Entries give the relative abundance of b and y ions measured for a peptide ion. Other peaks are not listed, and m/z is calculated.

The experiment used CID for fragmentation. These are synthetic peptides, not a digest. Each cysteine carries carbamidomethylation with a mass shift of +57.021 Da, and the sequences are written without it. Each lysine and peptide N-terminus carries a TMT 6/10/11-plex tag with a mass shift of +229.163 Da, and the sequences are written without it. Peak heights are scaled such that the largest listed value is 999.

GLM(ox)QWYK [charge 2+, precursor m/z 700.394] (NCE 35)
(287.192, 200) [b1]
(376.276, 769) [y1]
(400.276, 559) [b2]
(500.760, 20) [y5(2+)]
(539.339, 999) [y2]
(547.311, 280) [b3]
(557.302, 50) [y6(2+)]
(675.370, 290) [b4]
(725.418, 759) [y3]
(853.477, 549) [y4]
(861.449, 410) [b5]
(1000.512, 280) [y5]
(1024.512, 480) [b6]
(1113.596, 70) [y6]

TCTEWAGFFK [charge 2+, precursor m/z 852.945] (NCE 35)
(331.218, 110) [b1]
(376.276, 320) [y1]
(491.249, 150) [b2]
(523.344, 420) [y2]
(592.296, 150) [b3]
(670.413, 200) [y3]
(721.339, 909) [b4]
(727.434, 999) [y4]
(798.471, 849) [y5]
(907.418, 589) [b5]
(978.455, 619) [b6]
(984.550, 869) [y6]
(1035.477, 310) [b7]
(1113.593, 240) [y7]
(1182.545, 390) [b8]
(1214.641, 230) [y8]
(1329.614, 270) [b9]
(1374.671, 270) [y9]

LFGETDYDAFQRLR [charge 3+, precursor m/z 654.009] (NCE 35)
(286.685, 10) [y4(2+)]
(288.203, 30) [y2]
(343.254, 70) [b1]
(360.219, 10) [y5(2+)]
(395.738, 999) [y6(2+)]
(444.304, 20) [y3]
(453.251, 20) [y7(2+)]
(490.323, 60) [b2]
(534.783, 739) [y8(2+)]
(547.344, 50) [b3]
(572.363, 20) [y4]
(592.296, 20) [y9(2+)]
(642.820, 100) [y10(2+)]
(676.387, 180) [b4]
(707.341, 10) [y11(2+)]
(719.431, 20) [y5]
(735.852, 30) [y12(2+)]
(777.434, 50) [b5]
(790.468, 50) [y6]
(809.386, 220) [y13(2+)]
(836.912, 180) [b12(2+)]
(892.461, 599) [b6]
(893.454, 440) [b13(2+)]
(905.495, 10) [y7]
(1055.525, 20) [b7]
(1068.558, 10) [y8]
(1170.552, 220) [b8]
(1241.589, 30) [b9]

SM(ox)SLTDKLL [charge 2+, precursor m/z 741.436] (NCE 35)
(602.444, 999) [y3]
(619.347, 250) [b7(2+)]
(675.889, 500) [b8(2+)]
(880.428, 624) [b6]

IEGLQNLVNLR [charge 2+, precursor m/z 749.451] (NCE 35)
(288.203, 40) [y2]
(343.254, 360) [b1]
(402.246, 110) [y3]
(472.297, 639) [b2]
(485.296, 30) [y8(2+)]
(501.314, 130) [y4]
(529.318, 260) [b3]
(578.328, 30) [y10(2+)]
(614.398, 260) [y5]
(642.402, 360) [b4]
(728.441, 260) [y6]
(770.461, 260) [b5]
(856.500, 320) [y7]
(884.504, 400) [b6]
(969.584, 160) [y8]
(997.588, 370) [b7]
(1026.605, 999) [y9]
(1096.656, 420) [b8]
(1155.648, 959) [y10]
(1210.699, 220) [b9]
(1323.783, 250) [b10]

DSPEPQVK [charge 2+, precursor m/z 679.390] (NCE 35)
(345.197, 420) [b1]
(350.731, 30) [y4(2+)]
(376.276, 310) [y1]
(432.229, 320) [b2]
(475.344, 170) [y2]
(507.295, 10) [y7(2+)]
(529.282, 20) [b3]
(603.403, 40) [y3]
(658.325, 869) [b4]
(700.456, 999) [y4]
(755.377, 10) [b5]
(829.498, 50) [y5]
(883.436, 150) [b6]
(926.551, 539) [y6]
(982.504, 200) [b7]
(1013.583, 460) [y7]

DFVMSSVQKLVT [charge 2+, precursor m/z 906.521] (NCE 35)
(345.197, 70) [b1]
(492.266, 90) [b2]
(591.334, 120) [b3]
(689.476, 40) [y4]
(722.374, 90) [b4]
(740.915, 340) [b9(2+)]
(797.457, 869) [b10(2+)]
(809.406, 50) [b5]
(817.534, 50) [y5]
(846.992, 999) [b11(2+)]
(896.439, 10) [b6]
(916.603, 10) [y6]
(995.507, 30) [b7]
(1003.635, 60) [y7]
(1090.667, 90) [y8]
(1123.566, 50) [b8]
(1221.707, 120) [y9]
(1320.776, 40) [y10]
(1467.844, 40) [y11]

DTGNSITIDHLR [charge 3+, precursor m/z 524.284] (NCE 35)
(175.119, 30) [y1]
(213.135, 50) [y3(2+)]
(270.648, 30) [y4(2+)]
(288.203, 60) [y2]
(327.190, 80) [y5(2+)]
(345.197, 30) [b1]
(377.714, 370) [y6(2+)]
(425.262, 210) [y3]
(434.256, 90) [y7(2+)]
(446.245, 20) [b2]
(477.772, 60) [y8(2+)]
(503.266, 70) [b3]
(540.289, 380) [y4]
(613.828, 20) [y11(2+)]
(617.309, 210) [b4]
(642.325, 50) [b10(2+)]
(653.373, 360) [y5]
(698.867, 70) [b11(2+)]
(704.341, 549) [b5]
(754.421, 999) [y6]
(817.425, 150) [b6]
(867.505, 40) [y7]
(918.473, 60) [b7]
(1146.584, 20) [b9]